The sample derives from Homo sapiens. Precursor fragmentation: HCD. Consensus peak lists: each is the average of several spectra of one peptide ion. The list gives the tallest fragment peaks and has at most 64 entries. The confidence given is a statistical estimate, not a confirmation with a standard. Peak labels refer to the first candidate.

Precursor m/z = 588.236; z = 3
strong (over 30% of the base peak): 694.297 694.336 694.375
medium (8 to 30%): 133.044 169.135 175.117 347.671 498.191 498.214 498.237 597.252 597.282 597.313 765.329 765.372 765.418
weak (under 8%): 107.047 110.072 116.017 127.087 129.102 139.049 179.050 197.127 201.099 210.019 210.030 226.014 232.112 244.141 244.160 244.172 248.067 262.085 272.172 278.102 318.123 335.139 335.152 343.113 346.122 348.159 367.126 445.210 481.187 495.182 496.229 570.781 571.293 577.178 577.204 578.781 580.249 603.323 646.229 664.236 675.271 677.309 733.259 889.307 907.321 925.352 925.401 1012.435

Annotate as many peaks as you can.
y1+ at 175.12, y2+ at 335.15, y3+ at 498.21, y4+ at 597.28, y5+ at 694.34, y5++ at 347.67, y6+ at 765.37, y7+ at 925.40, y8+ at 1012.44, b6+ at 577.20, b7+ at 664.24, y2-NH3+ at 318.12, y3-NH3+ at 481.19, y5-NH3+ at 677.31, b7-H2O+ at 646.23, b8-H2O+ at 733.26, C(+57.02)GQ internal at 346.12, immonium C(cam) at 133.04

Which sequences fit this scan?
GSSC(+57.02)GQSSSC(+57.02)APVYC(+57.02)R
Certainty: confident, 99%

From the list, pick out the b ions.
b6 and b7.

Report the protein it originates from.
Keratin-associated protein 9-3 (KRTAP9-3, Q9BYQ3), residues 87 to 102; number of other genes with the same peptide: 4.